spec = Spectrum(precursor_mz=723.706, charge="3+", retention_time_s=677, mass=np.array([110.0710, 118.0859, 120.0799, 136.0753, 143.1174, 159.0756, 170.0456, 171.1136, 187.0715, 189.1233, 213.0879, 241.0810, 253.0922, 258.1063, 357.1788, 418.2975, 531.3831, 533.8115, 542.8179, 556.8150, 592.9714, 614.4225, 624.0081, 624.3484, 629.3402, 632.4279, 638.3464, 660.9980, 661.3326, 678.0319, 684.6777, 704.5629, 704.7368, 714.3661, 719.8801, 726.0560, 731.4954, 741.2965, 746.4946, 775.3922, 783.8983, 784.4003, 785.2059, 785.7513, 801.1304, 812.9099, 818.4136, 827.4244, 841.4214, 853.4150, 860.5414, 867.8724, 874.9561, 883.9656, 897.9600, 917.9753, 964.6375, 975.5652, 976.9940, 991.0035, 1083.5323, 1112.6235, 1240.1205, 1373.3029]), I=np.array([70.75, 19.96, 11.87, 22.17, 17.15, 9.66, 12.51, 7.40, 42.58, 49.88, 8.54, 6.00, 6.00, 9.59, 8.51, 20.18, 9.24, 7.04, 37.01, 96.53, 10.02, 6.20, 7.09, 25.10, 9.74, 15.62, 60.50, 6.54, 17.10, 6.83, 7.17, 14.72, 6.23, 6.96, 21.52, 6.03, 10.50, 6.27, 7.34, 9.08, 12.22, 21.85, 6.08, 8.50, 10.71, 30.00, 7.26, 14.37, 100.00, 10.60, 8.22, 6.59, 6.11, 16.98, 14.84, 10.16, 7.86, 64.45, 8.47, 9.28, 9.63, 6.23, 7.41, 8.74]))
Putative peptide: (+304.21)-ILTVEDHYYEGGIGEAV
Confidence: 99%
Mods: a TMTpro tag on the N-terminus; From protein: Transketolase (TKT, P29401); Species: Homo sapiens; Termini: one end was not made by the enzyme; Residues whose order the peaks leave open: G14-E15
Labelled peaks:
ion	m/z
immonium H	110.0710
y1	118.0859
immonium Y	136.0753
internal EG-CO	159.0756
y2-H2O	171.1136
internal EG	187.0715
y2	189.1233
internal DH	253.0922
internal GEA	258.1063
y4-H2O	357.1788
b1	418.2975
b2	531.3831
b7++	556.8150
b3-H2O	614.4225
b8-H2O++	629.3402
b3	632.4279
b8++	638.3464
b9++	719.8801
b4	731.4954
b10-H2O++	775.3922
b10++	784.4003
b11++	812.9099
b12++	841.4214
b5	860.5414
b13++	897.9600
b6	975.5652
b15++	991.0035
b7	1112.6235

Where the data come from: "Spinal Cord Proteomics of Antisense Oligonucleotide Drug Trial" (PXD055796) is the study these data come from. The origin of the sample is Homo sapiens. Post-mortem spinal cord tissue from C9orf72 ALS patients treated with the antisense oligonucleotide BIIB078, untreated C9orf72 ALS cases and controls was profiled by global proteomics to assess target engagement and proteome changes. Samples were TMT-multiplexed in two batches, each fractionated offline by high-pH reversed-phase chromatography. The sample: run type: fraction series; material: spinal cord tissue; extract: high-pH reversed-phase peptide fraction; fraction: 58. Digestion protease: trypsin. MS2 spectra: HCD, acquired on Orbitrap Astral.